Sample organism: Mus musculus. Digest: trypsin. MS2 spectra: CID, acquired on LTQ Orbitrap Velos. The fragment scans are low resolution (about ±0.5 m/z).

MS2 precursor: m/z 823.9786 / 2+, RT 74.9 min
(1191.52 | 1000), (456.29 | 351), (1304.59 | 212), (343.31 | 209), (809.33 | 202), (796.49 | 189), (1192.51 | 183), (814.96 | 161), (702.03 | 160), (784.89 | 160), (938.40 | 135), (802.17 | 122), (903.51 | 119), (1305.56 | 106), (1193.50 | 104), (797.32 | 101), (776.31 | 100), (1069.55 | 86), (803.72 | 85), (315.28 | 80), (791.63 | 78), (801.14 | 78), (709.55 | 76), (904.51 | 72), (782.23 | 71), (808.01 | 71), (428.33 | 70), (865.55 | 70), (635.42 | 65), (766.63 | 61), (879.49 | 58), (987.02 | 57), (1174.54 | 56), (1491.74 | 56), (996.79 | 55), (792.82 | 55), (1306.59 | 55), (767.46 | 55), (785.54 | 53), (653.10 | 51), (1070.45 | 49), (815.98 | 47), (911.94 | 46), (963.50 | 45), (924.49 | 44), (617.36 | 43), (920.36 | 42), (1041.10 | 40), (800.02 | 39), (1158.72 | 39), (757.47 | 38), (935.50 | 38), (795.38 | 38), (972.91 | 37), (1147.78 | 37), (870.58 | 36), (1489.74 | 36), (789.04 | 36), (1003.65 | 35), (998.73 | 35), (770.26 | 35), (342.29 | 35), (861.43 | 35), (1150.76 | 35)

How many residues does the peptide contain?
Residues: 15.

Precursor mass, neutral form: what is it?
M = (m/z − 1.00728) × 2 = 1645.943 Da.

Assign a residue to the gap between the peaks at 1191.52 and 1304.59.
A residue mass of 113.08, that of leucine or isoleucine (L/I), matches the observed gap of 113.07.

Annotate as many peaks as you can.
782.23 y8 | 938.40 y10 | 1191.52 y13 | 1304.59 y14 | 343.31 b1 | 456.29 b2 | 709.55 b5 | 865.55 b7 | 1069.55 b9 | 920.36 y10-H2O | 1174.54 y13-NH3 | 315.28 a1 | 428.33 a2 | 814.96 parent-H2O(2+) | 1070.45 b9 M+1 | 1192.51 y13 M+1 | 1305.56 y14 M+1

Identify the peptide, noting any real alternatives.
(tmt)-LLPGVGVFGTGSSAR
Probability correct: 0.99
Lower-ranked matches: none close

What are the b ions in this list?
b1, b2, b5, b7 and b9.

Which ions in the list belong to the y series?
y8, y10, y13 and y14.

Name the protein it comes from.
Glucose-fructose oxidoreductase domain-containing protein 2 (Gfod2, Q9CYH5), residues 3 to 17.